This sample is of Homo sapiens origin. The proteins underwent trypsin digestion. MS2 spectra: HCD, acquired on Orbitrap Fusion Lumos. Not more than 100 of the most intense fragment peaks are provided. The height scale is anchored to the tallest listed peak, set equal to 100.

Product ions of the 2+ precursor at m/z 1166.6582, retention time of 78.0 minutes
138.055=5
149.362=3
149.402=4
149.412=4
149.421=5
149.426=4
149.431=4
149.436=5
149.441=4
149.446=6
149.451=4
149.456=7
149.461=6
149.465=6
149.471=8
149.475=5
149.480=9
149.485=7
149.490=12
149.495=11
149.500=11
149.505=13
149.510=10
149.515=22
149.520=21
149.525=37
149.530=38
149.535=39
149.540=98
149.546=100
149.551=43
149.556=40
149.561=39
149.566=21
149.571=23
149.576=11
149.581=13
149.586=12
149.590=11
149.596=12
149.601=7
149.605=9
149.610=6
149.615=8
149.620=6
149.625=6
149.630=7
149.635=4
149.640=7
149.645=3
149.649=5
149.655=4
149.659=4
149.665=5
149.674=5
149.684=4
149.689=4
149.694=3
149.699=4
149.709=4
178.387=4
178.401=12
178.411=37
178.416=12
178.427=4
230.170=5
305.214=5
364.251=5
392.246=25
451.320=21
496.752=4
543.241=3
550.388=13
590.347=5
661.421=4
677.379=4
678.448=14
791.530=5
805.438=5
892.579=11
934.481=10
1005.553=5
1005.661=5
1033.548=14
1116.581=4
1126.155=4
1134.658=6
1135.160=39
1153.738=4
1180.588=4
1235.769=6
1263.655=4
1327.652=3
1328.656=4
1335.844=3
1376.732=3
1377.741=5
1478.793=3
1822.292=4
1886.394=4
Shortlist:
#1 (+304.21)-SPTSQEVM(+15.99)FLTIQVK(+304.21) (fairly confident)
Theoretical neutral mass: 2331.3005 Da | Share of listed intensity explained: 16% | Backbone bonds with an ion: 13 of 14 | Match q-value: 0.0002 | Measured neutral mass: 2331.302 Da | Order not shown by the fragments: P2-T3
Assignments:
451.320  y_1
550.388  y_2
678.448  y_3
791.530  y_4
892.579  y_5
1005.661  y_6
392.246  b_1
590.347  b_3
677.379  b_4
805.438  b_5
934.481  b_6
1033.548  b_7
1180.588  b_8
1327.652  b_9
661.421  y_3-NH3
1235.769  y_8-CH4SO
1116.581  b_8-CH4SO
1263.655  b_9-CH4SO
1376.732  b_10-CH4SO
364.251  a_1
1005.553  a_7
1134.658  p-CH4SO 2+
305.214  intact tag
1328.656  b_9 13C
1377.741  b_10-CH4SO 13C